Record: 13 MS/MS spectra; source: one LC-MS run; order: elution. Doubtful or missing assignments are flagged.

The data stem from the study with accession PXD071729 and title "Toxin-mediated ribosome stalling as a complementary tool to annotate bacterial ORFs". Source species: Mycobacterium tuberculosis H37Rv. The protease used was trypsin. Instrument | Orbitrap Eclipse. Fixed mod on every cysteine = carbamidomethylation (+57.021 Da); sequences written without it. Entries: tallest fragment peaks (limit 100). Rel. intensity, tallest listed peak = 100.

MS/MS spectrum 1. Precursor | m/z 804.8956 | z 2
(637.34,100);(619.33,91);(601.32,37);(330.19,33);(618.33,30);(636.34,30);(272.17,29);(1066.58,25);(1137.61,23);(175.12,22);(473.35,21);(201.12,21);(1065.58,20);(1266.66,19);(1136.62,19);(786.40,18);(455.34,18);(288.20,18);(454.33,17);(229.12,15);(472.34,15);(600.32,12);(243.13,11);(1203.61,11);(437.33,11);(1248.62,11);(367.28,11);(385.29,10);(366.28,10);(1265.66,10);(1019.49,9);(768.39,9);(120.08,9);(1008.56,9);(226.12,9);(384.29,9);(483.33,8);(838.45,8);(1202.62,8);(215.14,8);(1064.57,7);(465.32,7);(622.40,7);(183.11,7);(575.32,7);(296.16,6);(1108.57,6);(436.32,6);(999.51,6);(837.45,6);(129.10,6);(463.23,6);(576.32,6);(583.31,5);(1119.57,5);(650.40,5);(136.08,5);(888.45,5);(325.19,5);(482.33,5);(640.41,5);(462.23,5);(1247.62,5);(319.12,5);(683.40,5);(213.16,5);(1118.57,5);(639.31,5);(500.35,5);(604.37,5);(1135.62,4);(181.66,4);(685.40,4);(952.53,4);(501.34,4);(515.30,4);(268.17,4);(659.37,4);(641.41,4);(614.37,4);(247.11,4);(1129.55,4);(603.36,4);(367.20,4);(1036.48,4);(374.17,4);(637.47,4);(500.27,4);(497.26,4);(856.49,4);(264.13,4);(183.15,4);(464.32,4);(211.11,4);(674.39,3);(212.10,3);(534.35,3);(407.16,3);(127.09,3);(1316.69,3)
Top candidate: GFGVEVMANSDNVLR as its M+1 isotope
Confidence: likely
Alternative assignments: none
Assignments: y1 at 175.12, y2 at 288.20, y9 at 1019.49, imm(F) at 120.08, y10 iso1 at 1119.57, y8 at 888.45, y10 at 1118.57

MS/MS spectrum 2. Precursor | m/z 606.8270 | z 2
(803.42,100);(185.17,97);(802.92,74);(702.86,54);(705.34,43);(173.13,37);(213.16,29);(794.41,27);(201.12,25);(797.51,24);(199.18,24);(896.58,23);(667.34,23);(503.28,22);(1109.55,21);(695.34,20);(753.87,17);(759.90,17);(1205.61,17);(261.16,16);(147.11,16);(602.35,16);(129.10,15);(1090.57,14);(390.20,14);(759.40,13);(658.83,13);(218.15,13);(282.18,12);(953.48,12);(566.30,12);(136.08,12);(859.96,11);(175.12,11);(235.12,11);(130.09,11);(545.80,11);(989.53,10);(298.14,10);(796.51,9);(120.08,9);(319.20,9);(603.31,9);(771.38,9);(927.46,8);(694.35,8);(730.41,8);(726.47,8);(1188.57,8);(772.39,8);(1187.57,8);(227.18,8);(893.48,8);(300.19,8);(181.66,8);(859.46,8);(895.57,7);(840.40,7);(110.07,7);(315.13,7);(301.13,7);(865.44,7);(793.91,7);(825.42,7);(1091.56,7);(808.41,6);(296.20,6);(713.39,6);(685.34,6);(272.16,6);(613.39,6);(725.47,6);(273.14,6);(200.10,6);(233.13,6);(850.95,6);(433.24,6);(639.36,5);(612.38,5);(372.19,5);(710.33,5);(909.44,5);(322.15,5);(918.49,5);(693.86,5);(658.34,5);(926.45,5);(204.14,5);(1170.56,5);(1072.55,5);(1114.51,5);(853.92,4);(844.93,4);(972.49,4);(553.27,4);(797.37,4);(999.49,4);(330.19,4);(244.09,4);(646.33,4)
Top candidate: VLIDPAHDFGK as its M+1 isotope
Confidence: unlikely
Alternative assignments: none
Assignments: a2 at 185.17, b2 at 213.16, y1 at 147.11, y1-H2O at 129.10, y1-NH3 at 130.09, imm(F) at 120.08, y7 at 771.38, imm(H) at 110.07, y2 at 204.14, y9 at 999.49

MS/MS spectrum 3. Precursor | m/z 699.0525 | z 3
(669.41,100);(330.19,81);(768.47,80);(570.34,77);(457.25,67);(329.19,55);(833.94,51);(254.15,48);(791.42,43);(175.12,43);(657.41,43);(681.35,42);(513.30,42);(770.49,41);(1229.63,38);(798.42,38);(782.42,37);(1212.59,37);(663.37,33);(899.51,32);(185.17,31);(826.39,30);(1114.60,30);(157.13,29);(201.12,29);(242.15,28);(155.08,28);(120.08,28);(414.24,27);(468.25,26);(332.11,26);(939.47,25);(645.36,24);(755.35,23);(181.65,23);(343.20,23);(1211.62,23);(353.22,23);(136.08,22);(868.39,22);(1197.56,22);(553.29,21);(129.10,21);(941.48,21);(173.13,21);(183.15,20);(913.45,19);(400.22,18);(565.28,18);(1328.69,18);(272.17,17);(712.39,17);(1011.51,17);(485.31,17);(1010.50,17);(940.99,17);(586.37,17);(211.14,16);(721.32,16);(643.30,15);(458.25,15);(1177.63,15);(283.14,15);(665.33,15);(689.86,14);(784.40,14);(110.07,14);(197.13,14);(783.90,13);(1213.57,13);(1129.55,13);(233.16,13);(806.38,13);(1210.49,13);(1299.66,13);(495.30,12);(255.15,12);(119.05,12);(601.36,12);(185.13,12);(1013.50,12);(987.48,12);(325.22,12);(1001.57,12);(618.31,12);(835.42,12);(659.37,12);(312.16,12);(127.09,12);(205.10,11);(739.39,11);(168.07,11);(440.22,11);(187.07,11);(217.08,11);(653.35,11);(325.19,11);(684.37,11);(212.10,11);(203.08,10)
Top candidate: AAVTGLPGVVDGGTMVVIQGPR as its M+1 isotope
Confidence: confident
Alternative assignments: none
Chemical formula: C91H156N26O28S
Assignments: y6 at 669.41, y7 at 768.47, y5 at 570.34, y4 at 457.25, y3 at 329.19, int PGV at 254.15, y16²⁺ at 791.42, y1 at 175.12, b6 at 513.30, y12 at 1229.63, y16-H2O²⁺ at 782.42, y12-NH3 at 1212.59, y8 at 899.51, y11 at 1114.60, b3 at 242.15, int PGVVD at 468.25, b4 at 343.20, y12-H2O at 1211.62, int PGVV at 353.22, b5 at 400.22, y13 at 1328.69, b14-H2O at 1177.63, int QGP at 283.14, b6-H2O at 495.30, y2-NH3 at 255.15, y3-NH3 at 312.16, y4-NH3 at 440.22, b4-H2O at 325.19

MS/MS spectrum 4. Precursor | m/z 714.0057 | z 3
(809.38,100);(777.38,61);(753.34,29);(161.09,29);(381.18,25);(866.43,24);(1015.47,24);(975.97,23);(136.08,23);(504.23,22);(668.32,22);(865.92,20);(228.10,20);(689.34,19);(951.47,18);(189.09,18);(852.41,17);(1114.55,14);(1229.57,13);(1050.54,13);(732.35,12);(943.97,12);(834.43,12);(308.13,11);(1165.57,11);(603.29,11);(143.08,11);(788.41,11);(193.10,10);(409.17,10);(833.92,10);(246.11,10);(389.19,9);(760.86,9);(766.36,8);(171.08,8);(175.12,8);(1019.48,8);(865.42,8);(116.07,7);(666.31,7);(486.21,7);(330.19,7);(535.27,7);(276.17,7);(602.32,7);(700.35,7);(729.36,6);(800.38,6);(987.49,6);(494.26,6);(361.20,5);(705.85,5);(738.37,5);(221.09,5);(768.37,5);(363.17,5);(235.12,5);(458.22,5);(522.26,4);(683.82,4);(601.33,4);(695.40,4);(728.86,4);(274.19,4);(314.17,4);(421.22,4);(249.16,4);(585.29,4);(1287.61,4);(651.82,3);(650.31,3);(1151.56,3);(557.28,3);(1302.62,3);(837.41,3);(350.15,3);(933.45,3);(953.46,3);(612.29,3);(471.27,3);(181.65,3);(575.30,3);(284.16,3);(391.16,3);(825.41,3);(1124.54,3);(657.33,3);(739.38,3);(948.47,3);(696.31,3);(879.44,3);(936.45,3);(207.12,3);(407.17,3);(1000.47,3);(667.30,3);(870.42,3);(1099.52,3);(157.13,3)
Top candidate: TSGYLPGPHDVYVSMNM[Oxidation]VR as its M+1 isotope
Confidence: confident
Alternative assignments: none
Chemical formula: C93H143N25O29S2
Assignments: y14²⁺ at 809.38, y14-CH4SO²⁺ at 777.38, y6 at 753.34, a2 at 161.09, a4 at 381.18, y15²⁺ iso1 at 866.43, y8 at 1015.47, y17²⁺ at 975.97, imm(Y) at 136.08, y15²⁺ at 865.92, b3-H2O at 228.10, y6-CH4SO at 689.34, y8-CH4SO at 951.47, b2 at 189.09, y7 at 852.41, y9 at 1114.55, y10 at 1229.57, y9-CH4SO at 1050.54, y12²⁺ at 732.35, y17-CH4SO²⁺ at 943.97, y15-CH4SO²⁺ iso1 at 834.43, int SGY at 308.13, y10-CH4SO at 1165.57, int PGPHDV at 603.29, y7-CH4SO at 788.41, int GY-CO at 193.10, b4 at 409.17, y15-CH4SO²⁺ at 833.92, b3 at 246.11, int PGPH at 389.19, y13²⁺ at 760.86, b2-H2O at 171.08, y1 at 175.12, y18²⁺ at 1019.48, y5 at 666.31, y4 at 535.27, y12-CH4SO²⁺ at 700.35, y13-CH4SO²⁺ iso1 at 729.36, y14-H2O²⁺ at 800.38, y18-CH4SO²⁺ at 987.49, a5 at 494.26, int GY at 221.09, int PH at 235.12, b5 at 522.26, y11²⁺ at 683.82, y13-CH4SO²⁺ at 728.86, y2 at 274.19, b12 at 1287.61, y11-CH4SO²⁺ at 651.82, int PHD at 350.15, y4-CH4SO at 471.27, b4-H2O at 391.16, b11 at 1124.54, int PH-CO at 207.12, int GPHD at 407.17

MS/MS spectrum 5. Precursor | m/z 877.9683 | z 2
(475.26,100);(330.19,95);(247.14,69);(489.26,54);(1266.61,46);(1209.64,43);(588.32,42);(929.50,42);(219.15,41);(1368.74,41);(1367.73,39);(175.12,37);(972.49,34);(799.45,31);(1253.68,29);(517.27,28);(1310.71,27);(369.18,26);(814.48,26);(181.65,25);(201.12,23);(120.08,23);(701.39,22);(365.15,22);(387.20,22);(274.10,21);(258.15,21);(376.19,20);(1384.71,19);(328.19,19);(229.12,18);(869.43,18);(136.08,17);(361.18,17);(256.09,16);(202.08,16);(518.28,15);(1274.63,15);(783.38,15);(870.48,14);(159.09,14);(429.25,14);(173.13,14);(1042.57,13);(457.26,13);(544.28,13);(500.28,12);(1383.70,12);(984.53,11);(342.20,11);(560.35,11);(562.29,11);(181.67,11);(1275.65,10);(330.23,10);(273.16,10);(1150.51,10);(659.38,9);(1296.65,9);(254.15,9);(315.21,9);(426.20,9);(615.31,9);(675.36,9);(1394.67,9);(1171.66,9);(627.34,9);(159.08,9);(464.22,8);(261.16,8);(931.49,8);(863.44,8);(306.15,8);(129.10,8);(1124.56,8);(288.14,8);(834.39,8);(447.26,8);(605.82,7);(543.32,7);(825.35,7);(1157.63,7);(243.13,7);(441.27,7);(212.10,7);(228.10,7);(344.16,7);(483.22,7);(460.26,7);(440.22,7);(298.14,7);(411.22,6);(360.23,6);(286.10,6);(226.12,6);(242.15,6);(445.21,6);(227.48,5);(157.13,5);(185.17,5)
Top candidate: DGTLGGPNLDLLAGVADR as its M+1 isotope
Confidence: probable
Alternative assignments: none
Chemical formula: C74H124N22O27
Assignments: y6 at 588.32, y9 at 929.50, y14 iso1 at 1368.74, y14 at 1367.73, y1 at 175.12, y12 at 1253.68, y5 at 517.27, y13 at 1310.71, b4-H2O at 369.18, y8 at 814.48, y7 at 701.39, b3 at 274.10, y3 at 361.18, b3-H2O at 256.09, y10 at 1042.57, int LDL at 342.20, b5-H2O at 426.20, y14-H2O²⁺ at 675.36, y12²⁺ at 627.34, int GGP at 212.10, y3-NH3 at 344.16, b6-H2O at 483.22, y4 at 460.26, int PNLD at 440.22, int LAG at 242.15

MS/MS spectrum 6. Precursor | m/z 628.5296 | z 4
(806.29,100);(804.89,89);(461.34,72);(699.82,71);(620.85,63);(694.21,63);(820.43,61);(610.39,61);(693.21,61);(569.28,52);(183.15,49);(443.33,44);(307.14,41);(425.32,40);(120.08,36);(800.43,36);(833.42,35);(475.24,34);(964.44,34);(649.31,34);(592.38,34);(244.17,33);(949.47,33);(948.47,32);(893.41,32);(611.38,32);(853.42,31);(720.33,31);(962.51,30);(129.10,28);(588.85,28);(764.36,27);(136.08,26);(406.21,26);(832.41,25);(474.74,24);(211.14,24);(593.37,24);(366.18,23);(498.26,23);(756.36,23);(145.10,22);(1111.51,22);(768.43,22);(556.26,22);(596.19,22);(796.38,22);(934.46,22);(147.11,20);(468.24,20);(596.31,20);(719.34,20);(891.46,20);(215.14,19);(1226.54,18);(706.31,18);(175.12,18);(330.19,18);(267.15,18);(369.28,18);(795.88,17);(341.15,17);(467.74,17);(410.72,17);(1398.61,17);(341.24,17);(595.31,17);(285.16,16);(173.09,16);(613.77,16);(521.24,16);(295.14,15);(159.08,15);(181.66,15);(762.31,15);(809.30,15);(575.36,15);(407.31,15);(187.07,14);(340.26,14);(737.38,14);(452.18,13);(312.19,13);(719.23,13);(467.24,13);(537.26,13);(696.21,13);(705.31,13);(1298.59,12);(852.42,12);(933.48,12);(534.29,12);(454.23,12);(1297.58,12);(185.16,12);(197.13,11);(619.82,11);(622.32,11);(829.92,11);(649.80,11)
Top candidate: DAIPENLPPLTADFAEDKDVCK + an iron(III) ion in place of three protons (+52.911 Da) (site open)
Confidence: probable
Alternative assignments: none
Assignments: b7 at 806.29, y14²⁺ at 804.89, y12²⁺ at 699.82, b6 at 693.21, y15³⁺ at 569.28, y2 at 307.14, imm(F) at 120.08, y8 at 964.44, y7 at 893.41, y15²⁺ at 853.42, y1-H2O at 129.10, y6 at 764.36, y3 at 406.21, int PLTAD at 498.26, y13²⁺ at 756.36, y9 at 1111.51, y9²⁺ at 556.26, y14-NH3²⁺ at 796.38, y1 at 147.11, y10 at 1226.54, y14-H2O²⁺ at 795.88, y12 at 1398.61, int PPLTAD at 595.31, y10²⁺ at 613.77, y4 at 521.24, a2 at 159.08, b2 at 187.07, int PLT at 312.19, y11 iso1 at 1298.59, y11 at 1297.58

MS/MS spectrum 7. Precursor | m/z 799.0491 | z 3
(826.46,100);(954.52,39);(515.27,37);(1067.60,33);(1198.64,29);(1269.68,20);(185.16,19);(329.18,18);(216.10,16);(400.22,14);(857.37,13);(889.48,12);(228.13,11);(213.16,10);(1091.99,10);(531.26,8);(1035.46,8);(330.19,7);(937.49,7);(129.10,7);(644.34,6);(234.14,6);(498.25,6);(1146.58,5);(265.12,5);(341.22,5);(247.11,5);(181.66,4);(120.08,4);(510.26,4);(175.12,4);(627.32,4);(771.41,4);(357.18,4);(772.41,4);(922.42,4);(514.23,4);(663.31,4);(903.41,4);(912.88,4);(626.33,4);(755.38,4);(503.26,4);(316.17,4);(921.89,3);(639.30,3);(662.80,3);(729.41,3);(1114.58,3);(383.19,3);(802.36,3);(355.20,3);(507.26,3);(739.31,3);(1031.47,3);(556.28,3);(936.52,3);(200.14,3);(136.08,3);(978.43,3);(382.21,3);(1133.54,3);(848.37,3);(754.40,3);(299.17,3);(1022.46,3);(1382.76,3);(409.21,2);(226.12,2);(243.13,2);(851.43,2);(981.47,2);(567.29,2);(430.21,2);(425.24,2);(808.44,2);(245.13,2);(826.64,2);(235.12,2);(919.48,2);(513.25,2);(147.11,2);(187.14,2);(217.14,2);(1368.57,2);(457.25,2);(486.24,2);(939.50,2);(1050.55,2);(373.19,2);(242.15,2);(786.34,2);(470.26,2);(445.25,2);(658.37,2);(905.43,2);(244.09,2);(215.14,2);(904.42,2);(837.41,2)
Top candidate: VIINLEPFTGEEGATYEFESK with a sodium ion in place of a proton (+21.982 Da); the site is not settled
Confidence: probable
Alternative assignments: none
Assignments: a2 at 185.16, y15²⁺ at 857.37, b2 at 213.16, y19²⁺ at 1091.99, y18²⁺ at 1035.46, y1-H2O at 129.10, y2 at 234.14, imm(F) at 120.08, y4 at 510.26, y7 at 903.41, y16-H2O²⁺ at 912.88, y16²⁺ at 921.89, y5 at 639.30, y6 at 802.36, y9 at 1031.47, imm(Y) at 136.08, y17²⁺ at 978.43, y15-H2O²⁺ at 848.37, y1 at 147.11, y12 at 1368.57

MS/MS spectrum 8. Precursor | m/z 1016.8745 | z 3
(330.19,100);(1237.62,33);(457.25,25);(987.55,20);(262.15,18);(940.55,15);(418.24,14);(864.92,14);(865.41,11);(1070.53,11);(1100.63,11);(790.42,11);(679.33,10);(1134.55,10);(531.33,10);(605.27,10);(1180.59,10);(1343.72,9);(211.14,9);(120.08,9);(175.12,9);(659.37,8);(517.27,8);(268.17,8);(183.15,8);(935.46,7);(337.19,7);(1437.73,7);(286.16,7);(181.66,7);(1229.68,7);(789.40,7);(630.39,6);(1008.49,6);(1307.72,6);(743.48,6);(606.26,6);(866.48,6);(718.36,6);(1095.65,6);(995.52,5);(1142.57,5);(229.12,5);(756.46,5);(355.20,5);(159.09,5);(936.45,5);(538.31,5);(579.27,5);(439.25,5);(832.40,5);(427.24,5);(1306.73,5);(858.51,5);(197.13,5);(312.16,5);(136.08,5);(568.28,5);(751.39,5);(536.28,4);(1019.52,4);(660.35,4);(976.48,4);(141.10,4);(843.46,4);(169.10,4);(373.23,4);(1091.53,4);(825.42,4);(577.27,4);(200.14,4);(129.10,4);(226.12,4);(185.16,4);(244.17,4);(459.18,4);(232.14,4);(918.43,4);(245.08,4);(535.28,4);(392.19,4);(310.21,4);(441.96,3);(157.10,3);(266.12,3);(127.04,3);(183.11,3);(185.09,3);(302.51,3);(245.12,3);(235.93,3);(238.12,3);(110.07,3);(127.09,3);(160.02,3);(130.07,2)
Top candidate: GYVSTAVEAGVPIVPAVSIGGQESQLYLSR as its M+1 isotope
Confidence: probable
Alternative assignments: none
Chemical formula: C136H219N35O44
Assignments: y11 at 1237.62, y2 at 262.15, y10 at 1180.59, b14 at 1343.72, y1 at 175.12, b10 at 935.46, y13 at 1437.73, y7 at 866.48, y8 at 995.52, y4 at 538.31, b6 at 579.27, imm(Y) at 136.08, y2-NH3 at 245.12

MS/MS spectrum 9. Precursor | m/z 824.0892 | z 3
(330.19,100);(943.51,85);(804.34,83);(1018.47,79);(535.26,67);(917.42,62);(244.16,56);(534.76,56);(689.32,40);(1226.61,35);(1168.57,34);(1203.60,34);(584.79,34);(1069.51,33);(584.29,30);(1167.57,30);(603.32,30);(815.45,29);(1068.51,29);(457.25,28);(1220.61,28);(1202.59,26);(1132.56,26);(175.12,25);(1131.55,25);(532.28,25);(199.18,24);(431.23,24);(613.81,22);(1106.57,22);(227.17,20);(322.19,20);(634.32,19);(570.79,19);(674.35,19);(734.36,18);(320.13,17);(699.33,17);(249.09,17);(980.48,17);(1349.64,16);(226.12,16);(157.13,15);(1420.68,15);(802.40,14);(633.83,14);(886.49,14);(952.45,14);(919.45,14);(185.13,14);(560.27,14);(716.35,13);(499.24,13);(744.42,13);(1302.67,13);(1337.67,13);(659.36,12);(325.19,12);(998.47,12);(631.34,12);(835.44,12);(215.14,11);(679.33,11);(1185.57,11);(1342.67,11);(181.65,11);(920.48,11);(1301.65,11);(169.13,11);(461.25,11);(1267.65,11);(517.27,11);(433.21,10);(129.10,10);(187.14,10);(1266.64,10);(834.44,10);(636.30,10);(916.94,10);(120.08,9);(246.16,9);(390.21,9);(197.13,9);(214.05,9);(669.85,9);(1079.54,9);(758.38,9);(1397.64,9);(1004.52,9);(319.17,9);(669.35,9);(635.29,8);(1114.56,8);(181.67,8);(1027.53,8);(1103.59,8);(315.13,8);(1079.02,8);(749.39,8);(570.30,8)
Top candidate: TM[Oxidation]ALVAEHGAAVVALTIDEEGQAR as its M+2 isotope
Confidence: confident
Alternative assignments: none
Chemical formula: C104H174N30O37S
Assignments: y7 at 804.34, y9 at 1018.47, b11²⁺ iso1 at 535.26, y8 at 917.42, b11²⁺ at 534.76, y6 at 689.32, b12 iso1 at 1168.57, y11 iso1 at 1203.60, b12²⁺ iso1 at 584.79, b11 iso1 at 1069.51, b12²⁺ at 584.29, b12 at 1167.57, b6 at 603.32, b11 at 1068.51, y11 at 1202.59, y10 iso1 at 1132.56, y1 at 175.12, y10 at 1131.55, b5 at 532.28, y4 at 431.23, b13²⁺ iso1 at 634.32, b3 at 320.13, b2 at 249.09, b13²⁺ at 633.83, y5 at 560.27, b10²⁺ at 499.24, b14 at 1337.67, y11-NH3 at 1185.57, y12 at 1301.65, b13 iso1 at 1267.65, b4 at 433.21, b13 at 1266.64, y2 at 246.16, b14²⁺ at 669.35, int EGQ at 315.13

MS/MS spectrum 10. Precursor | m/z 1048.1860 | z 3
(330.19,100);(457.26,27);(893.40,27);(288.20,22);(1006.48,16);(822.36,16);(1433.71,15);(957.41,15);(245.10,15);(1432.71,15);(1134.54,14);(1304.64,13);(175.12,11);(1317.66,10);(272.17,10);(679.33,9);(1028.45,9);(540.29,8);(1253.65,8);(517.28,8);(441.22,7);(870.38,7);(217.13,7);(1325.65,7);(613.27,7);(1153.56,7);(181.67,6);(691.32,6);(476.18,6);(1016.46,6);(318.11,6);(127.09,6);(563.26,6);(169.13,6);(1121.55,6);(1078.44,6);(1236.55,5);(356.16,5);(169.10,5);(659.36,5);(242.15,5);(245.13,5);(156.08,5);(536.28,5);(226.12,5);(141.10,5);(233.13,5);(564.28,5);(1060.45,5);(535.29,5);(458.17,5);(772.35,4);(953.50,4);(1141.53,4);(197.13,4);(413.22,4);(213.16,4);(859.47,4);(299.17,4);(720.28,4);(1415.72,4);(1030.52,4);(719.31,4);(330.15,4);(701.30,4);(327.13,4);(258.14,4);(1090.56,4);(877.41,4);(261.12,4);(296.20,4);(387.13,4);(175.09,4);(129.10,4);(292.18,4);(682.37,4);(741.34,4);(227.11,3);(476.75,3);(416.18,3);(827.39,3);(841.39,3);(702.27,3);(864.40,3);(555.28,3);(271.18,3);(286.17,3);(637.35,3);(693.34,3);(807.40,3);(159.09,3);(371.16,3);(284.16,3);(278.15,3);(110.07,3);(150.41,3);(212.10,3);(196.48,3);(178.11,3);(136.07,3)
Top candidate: AMDASPM[Oxidation]PVVGAINGPAIGAGLQLAMQCDLR as its M+2 isotope
Confidence: probable
Alternative assignments: AMDASPM[Oxidation]PVVGAIN[Deamidated]GPAIGAGLQLAMQCDLR as its M+1 isotope [unlikely]
Chemical formula: C132H222N38O42S4
Assignments under the best match: y7 at 893.40, y2 at 288.20, y8 at 1006.48, y6 at 822.36, y13 iso1 at 1433.71, y13 at 1432.71, y9 at 1134.54, y11 at 1304.64, y1 at 175.12, int PM[Oxidation]PV at 441.22, y5 at 691.32, b5 at 476.18, b3 at 318.11, y4 at 563.26, int GAI at 242.15, int GPA at 226.12, b5-H2O at 458.17, int AIN at 299.17, b7 at 720.28, int PVV at 296.20, a2 at 175.09, y2-NH3 at 271.18, int DASP at 371.16

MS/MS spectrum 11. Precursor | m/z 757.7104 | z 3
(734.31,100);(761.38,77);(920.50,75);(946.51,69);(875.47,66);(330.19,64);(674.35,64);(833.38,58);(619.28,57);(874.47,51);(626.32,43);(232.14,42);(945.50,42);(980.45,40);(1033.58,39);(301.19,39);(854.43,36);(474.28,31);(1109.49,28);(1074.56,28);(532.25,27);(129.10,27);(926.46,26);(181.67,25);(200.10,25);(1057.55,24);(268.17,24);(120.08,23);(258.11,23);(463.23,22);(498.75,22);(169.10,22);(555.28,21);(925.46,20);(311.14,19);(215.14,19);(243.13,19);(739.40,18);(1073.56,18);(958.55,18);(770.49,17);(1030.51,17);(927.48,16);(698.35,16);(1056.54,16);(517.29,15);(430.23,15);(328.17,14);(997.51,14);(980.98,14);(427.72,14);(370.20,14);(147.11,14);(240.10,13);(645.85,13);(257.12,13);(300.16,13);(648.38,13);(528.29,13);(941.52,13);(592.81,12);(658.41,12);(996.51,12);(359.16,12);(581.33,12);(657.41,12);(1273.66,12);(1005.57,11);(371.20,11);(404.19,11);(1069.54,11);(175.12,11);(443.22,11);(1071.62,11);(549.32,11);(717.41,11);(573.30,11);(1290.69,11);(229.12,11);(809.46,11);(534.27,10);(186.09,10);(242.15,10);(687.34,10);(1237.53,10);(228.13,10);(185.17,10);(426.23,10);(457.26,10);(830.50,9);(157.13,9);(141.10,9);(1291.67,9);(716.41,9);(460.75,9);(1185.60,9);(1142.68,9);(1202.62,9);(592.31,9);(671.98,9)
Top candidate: GVALAHVSGQIQEFVDSGAGN[Deamidated]GR as its M+1 isotope
Confidence: likely
Alternative assignments: none
Assignments: y8 at 734.31, b10 at 920.50, y9 at 833.38, y7 at 619.28, y2 at 232.14, y10 at 980.45, b11 at 1033.58, y11 at 1109.49, y6 at 532.25, a2 at 129.10, imm(F) at 120.08, b19-NH3²⁺ at 925.46, b13²⁺ at 645.85, b7 at 648.38, int VDSG at 359.16, b12²⁺ at 581.33, b13-NH3 at 1273.66, int IQE at 371.20, y4 at 404.19, y1 at 175.12, b6 at 549.32, b8-H2O at 717.41, b13 at 1290.69, int GAG at 186.09, b3 at 228.13, b10²⁺ at 460.75

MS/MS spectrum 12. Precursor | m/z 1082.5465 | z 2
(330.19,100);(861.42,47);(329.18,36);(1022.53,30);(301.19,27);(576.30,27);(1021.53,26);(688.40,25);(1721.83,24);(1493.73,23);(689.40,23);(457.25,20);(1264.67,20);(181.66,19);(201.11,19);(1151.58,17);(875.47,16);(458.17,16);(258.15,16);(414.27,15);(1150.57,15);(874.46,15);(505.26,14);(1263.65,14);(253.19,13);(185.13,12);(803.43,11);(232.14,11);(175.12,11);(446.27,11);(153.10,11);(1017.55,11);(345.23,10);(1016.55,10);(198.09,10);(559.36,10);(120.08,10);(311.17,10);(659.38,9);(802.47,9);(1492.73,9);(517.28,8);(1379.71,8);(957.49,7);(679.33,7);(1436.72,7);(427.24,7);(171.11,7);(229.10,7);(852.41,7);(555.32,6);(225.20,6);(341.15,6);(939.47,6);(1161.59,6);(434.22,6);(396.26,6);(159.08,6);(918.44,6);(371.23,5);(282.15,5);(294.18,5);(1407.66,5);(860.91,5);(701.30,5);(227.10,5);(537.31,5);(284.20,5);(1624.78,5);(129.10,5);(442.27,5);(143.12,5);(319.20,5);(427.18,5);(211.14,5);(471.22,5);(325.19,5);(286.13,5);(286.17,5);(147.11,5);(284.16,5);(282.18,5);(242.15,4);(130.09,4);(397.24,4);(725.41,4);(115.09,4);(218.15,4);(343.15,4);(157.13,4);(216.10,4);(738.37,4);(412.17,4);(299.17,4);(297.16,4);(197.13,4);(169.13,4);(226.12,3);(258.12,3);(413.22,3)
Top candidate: IASGLPMGGDLEFADELTLGR as its M+2 isotope
Confidence: confident
Alternative assignments: none
Chemical formula: C94H152N24O32S
Assignments: y16²⁺ iso1 at 861.42, b4 at 329.18, y9 iso1 at 1022.53, a4 at 301.19, y9 at 1021.53, y6 at 688.40, y14 iso1 at 1493.73, y10 iso1 at 1151.58, y8 iso1 at 875.47, int PMGGD at 458.17, int SGL at 258.15, a5 at 414.27, y10 at 1150.57, y8 at 874.46, y11 at 1263.65, b2 at 185.13, y7 at 803.43, y2 at 232.14, y1 at 175.12, y4 at 446.27, y3 at 345.23, int ASG-H2O at 198.09, y5 at 559.36, imm(F) at 120.08, b4-H2O at 311.17, y14 at 1492.73, y16-NH3²⁺ at 852.41, y16²⁺ at 860.91, b5 at 442.27, a2 at 157.13, int ASG at 216.10, y14-NH3²⁺ at 738.37

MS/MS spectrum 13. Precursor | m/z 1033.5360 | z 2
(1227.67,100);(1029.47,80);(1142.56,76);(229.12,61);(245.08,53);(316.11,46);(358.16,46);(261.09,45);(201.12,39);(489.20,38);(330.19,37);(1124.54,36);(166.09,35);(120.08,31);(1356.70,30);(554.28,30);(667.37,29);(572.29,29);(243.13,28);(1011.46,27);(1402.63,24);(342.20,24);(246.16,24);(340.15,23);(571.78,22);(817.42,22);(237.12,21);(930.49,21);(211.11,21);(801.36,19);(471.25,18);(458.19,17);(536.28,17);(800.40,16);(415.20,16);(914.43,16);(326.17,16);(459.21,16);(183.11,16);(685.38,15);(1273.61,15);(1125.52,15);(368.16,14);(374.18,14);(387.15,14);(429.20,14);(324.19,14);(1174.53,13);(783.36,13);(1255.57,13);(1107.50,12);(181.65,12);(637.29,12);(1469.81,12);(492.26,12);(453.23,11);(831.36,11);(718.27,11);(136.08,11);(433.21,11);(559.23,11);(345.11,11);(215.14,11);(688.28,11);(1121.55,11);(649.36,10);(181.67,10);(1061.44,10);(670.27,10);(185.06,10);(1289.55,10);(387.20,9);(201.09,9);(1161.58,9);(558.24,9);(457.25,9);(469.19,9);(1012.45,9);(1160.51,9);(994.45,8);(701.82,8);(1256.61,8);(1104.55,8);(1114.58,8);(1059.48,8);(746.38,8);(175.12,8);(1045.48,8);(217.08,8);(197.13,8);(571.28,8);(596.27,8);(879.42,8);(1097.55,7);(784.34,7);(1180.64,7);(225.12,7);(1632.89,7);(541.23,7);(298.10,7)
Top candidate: EVGFYIEPTVIAGLTNDAR as its M+1 isotope
Confidence: confident
Alternative assignments: none
Chemical formula: C93H145N23O30
Assignments: y12 at 1227.67, b2 at 229.12, a2 at 201.12, imm(F) at 120.08, y13 at 1356.70, y2 at 246.16, y8 at 817.42, y9 at 930.49, b2-H2O at 211.11, y8-NH3 at 800.40, b4-H2O at 415.20, int GFY at 368.16, y14 at 1469.81, imm(Y) at 136.08, b4 at 433.21, y7 at 746.38, y1 at 175.12, b5 at 596.27